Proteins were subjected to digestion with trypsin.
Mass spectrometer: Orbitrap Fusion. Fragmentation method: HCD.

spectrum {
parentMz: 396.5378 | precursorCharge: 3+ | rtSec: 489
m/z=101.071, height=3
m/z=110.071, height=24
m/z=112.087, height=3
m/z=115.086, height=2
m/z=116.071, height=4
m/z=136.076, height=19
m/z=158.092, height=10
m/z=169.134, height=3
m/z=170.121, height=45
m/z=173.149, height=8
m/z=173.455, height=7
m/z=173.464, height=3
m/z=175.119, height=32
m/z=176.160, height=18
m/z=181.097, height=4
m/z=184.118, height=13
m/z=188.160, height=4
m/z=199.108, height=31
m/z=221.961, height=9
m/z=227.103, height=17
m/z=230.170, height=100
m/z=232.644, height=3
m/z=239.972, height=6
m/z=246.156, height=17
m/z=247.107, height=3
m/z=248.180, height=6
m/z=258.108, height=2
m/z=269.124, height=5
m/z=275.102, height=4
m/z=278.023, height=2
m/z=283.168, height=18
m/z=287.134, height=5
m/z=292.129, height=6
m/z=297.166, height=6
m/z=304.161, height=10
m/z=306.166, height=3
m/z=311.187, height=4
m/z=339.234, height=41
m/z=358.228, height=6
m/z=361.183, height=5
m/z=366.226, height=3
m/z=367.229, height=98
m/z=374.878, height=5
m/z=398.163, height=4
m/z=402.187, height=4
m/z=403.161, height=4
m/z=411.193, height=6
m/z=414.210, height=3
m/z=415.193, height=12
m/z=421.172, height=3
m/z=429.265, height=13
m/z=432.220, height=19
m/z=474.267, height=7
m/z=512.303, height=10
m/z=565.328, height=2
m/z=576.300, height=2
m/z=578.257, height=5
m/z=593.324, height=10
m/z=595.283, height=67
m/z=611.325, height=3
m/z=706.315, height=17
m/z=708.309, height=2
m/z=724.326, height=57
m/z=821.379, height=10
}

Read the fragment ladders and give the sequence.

The precursor, m/z 396.5378 with charge state 3+, has neutral mass 1186.592 Da.

We read the y series from the C-terminus, starting from water plus a proton (19.018):
y1 175.119: +156.101 = R
y2 304.161: +129.042 = E
y3 432.220: +128.059 = Q
y4 595.283: +163.063 = Y
y5 724.326: +129.043 = E
y6 821.379: +97.053 = P
Between the last y ion and the whole peptide (MH+): 366.22 = H with the terminal +229.16

For the b series, read from the N-terminus and start from a proton (1.007):
b1 367.229: +366.222 = H with the terminal +229.16
b3 593.324: +226.095 = a mass that would fit E + P

Assigned peptide [+229.1629]-HPEYQER, theoretical mass 1186.593 Da.

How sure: 99%
Peak annotations: 101.07 immonium Q; 110.07 immonium H; 112.09 immonium R-NH3; 136.08 immonium Y; 158.09 y1-NH3; 175.12 y1; 184.12 b1++; 199.11 internal PE-CO; 227.10 internal PE; 230.17 tag ion; 232.64 b2++; 258.11 internal QE; 287.13 y2-NH3; 292.13 internal YQ; 297.17 b3++; 304.16 y2; 339.23 a1; 367.23 b1; 402.19 y6-H2O++; 403.16 internal EYQ-H2O; 411.19 y6++; 414.21 y3-H2O; 415.19 y3-NH3; 421.17 internal EYQ; 432.22 y3; 565.33 a3; 578.26 y4-NH3; 593.32 b3; 595.28 y4; 706.32 y5-H2O; 724.33 y5; 821.38 y6